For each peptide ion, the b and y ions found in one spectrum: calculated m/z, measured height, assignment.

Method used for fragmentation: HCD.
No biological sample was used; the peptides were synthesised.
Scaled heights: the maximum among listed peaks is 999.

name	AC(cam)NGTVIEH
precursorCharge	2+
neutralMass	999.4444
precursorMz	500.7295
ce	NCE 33
质荷比	相对强度	归属
156.077	999	y1
232.075	470	b2
285.119	410	y2
398.203	320	y3
465.211	70	y8 2+
497.272	160	y4
598.320	150	y5
655.341	360	y6
769.384	539	y7

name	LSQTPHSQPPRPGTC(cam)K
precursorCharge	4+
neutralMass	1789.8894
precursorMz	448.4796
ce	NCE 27
质荷比	相对强度	归属
147.113	50	y1
201.123	100	b2
422.212	170	y11 3+
454.563	280	y12 3+
456.740	110	y8 2+
488.246	130	y13 3+
530.932	100	y14 3+
548.935	20	b15 3+
559.942	999	y15 3+
562.265	40	y5
564.285	130	y10 2+
615.323	40	b11 2+
632.814	180	y11 2+
681.341	799	y12 2+
731.865	200	y13 2+
912.472	110	y8
1040.531	20	y9
1127.563	70	y10

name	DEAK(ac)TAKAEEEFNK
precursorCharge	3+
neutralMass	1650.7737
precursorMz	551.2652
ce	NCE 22
质荷比	相对强度	归属
245.077	220	b2
316.114	40	b3
393.703	20	b7 2+
408.224	20	y3
429.222	20	b8 2+
486.219	30	b4
493.743	30	b9 2+
497.746	40	y8 2+
533.264	80	y9 2+
537.267	20	y4
583.788	270	y10 2+
587.267	20	b5
622.786	10	b11 2+
658.304	10	b6
666.309	50	y5
668.841	290	y11 2+
704.359	999	y12 2+
768.881	10	y13 2+
795.352	20	y6
857.436	10	b8
866.389	40	y7

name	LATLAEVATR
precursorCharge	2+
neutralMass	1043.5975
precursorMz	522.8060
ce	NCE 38
质荷比	相对强度	归属
175.119	190	y1
185.128	569	b2
276.167	60	y2
286.176	310	b3
347.204	160	y3
446.272	350	y4
575.315	410	y5
646.352	999	y6
759.436	280	y7
860.484	370	y8
931.521	140	y9

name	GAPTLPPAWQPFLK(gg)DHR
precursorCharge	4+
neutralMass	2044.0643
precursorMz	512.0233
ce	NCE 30
质荷比	相对强度	归属
129.066	90	b2
175.119	70	y1
312.178	380	y2
327.166	10	b4
335.175	10	y4 2+
342.854	90	y7 3+
391.717	50	y5 2+
427.205	50	y3
440.250	80	b5
465.251	70	y6 2+
471.246	20	y10 3+
503.597	20	y11 3+
513.778	999	y7 2+
535.948	110	y12 3+
537.303	30	b6
577.807	20	y8 2+
669.343	100	y4
670.847	60	y9 2+
705.393	30	b8
706.365	50	y10 2+
754.891	110	y11 2+
782.427	120	y5
803.418	280	y12 2+
859.960	10	y13 2+
891.472	40	b9
929.495	70	y6
1026.548	200	y7
1154.607	20	y8

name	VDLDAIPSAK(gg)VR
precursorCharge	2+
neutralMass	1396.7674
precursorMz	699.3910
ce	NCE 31
质荷比	相对强度	归属
175.119	10	y1
215.103	30	b2
328.187	20	b3
386.227	30	y6 2+
443.214	40	b4
514.251	140	b5
516.325	10	y3
627.335	30	b6
674.394	20	y5
771.447	999	y6
884.531	90	y7
955.568	60	y8
1070.595	50	y9
1183.679	10	y10

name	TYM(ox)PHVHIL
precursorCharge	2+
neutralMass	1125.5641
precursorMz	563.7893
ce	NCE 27
质荷比	相对强度	归属
132.102	30	y1
245.186	120	y2
265.118	280	b2
309.690	40	y5 2+
358.216	20	y6 2+
382.245	170	y3
412.154	130	b3
431.734	410	y7 2+
441.700	320	b7 2+
481.313	60	y4
498.242	260	b8 2+
513.266	110	y8 2+
618.372	120	y5
646.265	30	b5
715.425	999	y6
745.334	70	b6
862.460	390	y7
882.393	320	b7
995.477	20	b8
1025.524	30	y8

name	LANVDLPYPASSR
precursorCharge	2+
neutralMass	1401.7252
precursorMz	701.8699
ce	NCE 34
质荷比	相对强度	归属
175.119	50	y1
185.128	140	b2
262.151	20	y2
299.171	230	b3
349.183	20	y3
398.240	30	b4
420.220	20	y4
513.267	50	b5
517.273	190	y5
626.351	10	b6
680.336	60	y6
777.389	999	y7
890.473	340	y8
1005.500	370	y9
1104.568	70	y10
1218.611	30	y11

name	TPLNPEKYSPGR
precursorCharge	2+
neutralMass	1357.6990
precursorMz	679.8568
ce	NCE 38
质荷比	相对强度	归属
175.119	200	y1
199.108	320	b2
312.192	150	b3
329.193	170	y3
416.225	200	y4
426.235	120	b4
467.243	170	y8 2+
524.265	80	y9 2+
579.289	320	y5
629.333	70	y11 2+
707.383	260	y6
836.426	110	y7
933.479	999	y8
1047.522	240	y9
1160.606	130	y10

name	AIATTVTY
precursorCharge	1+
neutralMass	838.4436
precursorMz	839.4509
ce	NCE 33
质荷比	相对强度	归属
182.081	123	y1
185.128	999	b2
256.166	830	b3
283.129	860	y2
357.213	446	b4
382.197	154	y3
458.261	154	b5
483.245	46	y4
557.329	61	b6
584.293	46	y5
658.377	46	b7

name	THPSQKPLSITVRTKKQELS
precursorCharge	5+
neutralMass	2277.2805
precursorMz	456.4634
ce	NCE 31
质荷比	相对强度	归属
106.050	320	y1
110.071	140	immonium H
219.134	40	y2
239.114	999	b2
336.167	20	b3
397.235	10	y10 3+
423.199	40	b4
445.248	40	b8 2+
488.764	50	b9 2+
495.291	30	y8 2+
516.295	20	b14 3+
533.986	150	y14 3+
544.825	30	y9 2+
551.257	40	b5
595.349	150	y10 2+
644.378	10	b17 3+
648.381	50	y17 3+
651.891	40	y11 2+
679.352	20	b6
695.407	160	y12 2+
751.949	70	y13 2+
800.475	60	y14 2+

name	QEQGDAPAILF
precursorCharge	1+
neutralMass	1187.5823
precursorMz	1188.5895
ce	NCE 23
质荷比	相对强度	归属
258.108	10	b2
386.167	30	b3
558.215	50	b5
560.344	929	y5
629.253	470	b6
631.381	220	y6
726.305	30	b7
797.342	220	b8
803.430	60	y8
910.427	999	b9
931.488	140	y9
1023.511	789	b10

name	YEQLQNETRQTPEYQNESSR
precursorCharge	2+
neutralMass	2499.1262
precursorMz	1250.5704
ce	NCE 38
质荷比	相对强度	归属
175.119	450	y1
262.151	100	y2
293.113	330	b2
349.183	629	y3
421.172	709	b3
478.226	110	y4
534.256	290	b4
592.269	120	y5
720.327	100	y6
747.850	90	y12 2+
798.374	579	y13 2+
883.390	699	y7
919.917	80	y15 2+
1104.517	300	y18 2+
1109.486	999	y9
1162.549	130	b9
1210.533	330	y10
1338.592	110	y11